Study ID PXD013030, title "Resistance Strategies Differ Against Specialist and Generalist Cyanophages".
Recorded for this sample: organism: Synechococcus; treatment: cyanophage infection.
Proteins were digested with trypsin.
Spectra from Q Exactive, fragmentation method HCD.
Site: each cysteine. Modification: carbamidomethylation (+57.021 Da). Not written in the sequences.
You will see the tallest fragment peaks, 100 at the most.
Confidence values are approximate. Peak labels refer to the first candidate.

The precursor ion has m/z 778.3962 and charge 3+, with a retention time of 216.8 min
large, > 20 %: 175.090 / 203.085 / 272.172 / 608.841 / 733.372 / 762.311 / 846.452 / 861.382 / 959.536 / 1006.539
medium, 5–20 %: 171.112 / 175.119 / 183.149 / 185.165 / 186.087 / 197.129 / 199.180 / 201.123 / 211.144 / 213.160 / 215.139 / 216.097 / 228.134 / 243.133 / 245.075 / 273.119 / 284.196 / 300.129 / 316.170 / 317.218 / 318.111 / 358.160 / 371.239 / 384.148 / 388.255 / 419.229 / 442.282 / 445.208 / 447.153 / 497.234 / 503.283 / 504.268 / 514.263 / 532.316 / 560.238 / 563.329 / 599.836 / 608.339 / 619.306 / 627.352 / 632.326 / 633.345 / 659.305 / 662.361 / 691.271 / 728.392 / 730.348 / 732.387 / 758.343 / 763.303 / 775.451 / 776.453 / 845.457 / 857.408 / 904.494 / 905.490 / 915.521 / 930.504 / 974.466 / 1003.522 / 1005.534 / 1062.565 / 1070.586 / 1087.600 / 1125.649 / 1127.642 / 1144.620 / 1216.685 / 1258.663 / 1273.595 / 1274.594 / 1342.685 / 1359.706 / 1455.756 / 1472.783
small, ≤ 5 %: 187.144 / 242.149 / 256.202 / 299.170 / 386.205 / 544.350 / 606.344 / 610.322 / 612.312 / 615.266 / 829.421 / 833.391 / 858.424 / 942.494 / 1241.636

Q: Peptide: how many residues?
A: The peptide has 22 residues.

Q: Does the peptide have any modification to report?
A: None.

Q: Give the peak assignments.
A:
AV internal: 171.112
a2+: 175.090
VL-CO internal: 185.165
GQ internal: 186.087
LT-CO internal: 187.144
LT-H2O internal: 197.129
b2+: 203.085
VL internal: 213.160
LT internal: 215.139
TN internal: 216.097
QL internal: 242.149
LE internal: 243.133
ED internal: 245.075
TNG internal: 273.119
AVL internal: 284.196
GQL internal: 299.170
NGQ internal: 300.129
b3+: 316.170
y3+: 317.218
DMA internal: 318.111
LED internal: 358.160
LTNG internal: 386.205
y4+: 388.255
b4+: 445.208
EDMA internal: 447.153
y5+: 503.283
b5+: 560.238
y6+: 632.326
b6+: 691.271
y14-NH3++: 728.392
y7+: 733.372
b7+: 762.311
y8-NH3+: 829.421
a8+: 833.391
y8+: 846.452
b8+: 861.382
y9+: 959.536
b9+: 974.466
y10-NH3+: 1070.586
y10+: 1087.600
y11+: 1144.620
y12-NH3+: 1241.636
y12+: 1258.663
y13-NH3+: 1342.685
y13+: 1359.706
y14-NH3+: 1455.756
y14+: 1472.783

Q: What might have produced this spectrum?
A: AMLEDMAVLTNGQLITEDAGLK
ID confidence: 99%

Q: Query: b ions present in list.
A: b2, b3, b4, b5, b6, b7, b8 and b9.

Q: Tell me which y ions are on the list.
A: y3, y4, y5, y6, y7, y8, y9, y10, y11, y12, y13 and y14.

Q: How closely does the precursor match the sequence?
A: theoretical_mz=778.3958; error=+0.6 ppm.